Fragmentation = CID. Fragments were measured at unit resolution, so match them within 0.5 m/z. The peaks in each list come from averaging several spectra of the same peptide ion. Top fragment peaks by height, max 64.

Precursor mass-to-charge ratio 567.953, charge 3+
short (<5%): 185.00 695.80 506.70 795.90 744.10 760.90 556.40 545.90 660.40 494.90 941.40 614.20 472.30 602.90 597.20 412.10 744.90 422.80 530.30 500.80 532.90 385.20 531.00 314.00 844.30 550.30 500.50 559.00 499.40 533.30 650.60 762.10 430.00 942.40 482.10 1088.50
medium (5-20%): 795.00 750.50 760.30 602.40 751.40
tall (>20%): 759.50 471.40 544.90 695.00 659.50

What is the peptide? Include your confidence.
LAEANDFPPVDETKR [99%]

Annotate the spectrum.
y7 844.30, y7++ 422.80, y8 941.40, y8++ 471.40, y9 1088.50, y9++ 544.90, y10++ 602.40, y11++ 659.50, y12++ 695.00, y13++ 759.50, y13+++ 506.70, y14++ 795.00, y14+++ 530.30, b2 185.00, b4 385.20, b6 614.20, y13-H2O++ 750.50, b6-NH3 597.20, y8 13C 942.40

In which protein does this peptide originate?
Phosphomannomutase (manB, P24175), residues 129 to 143.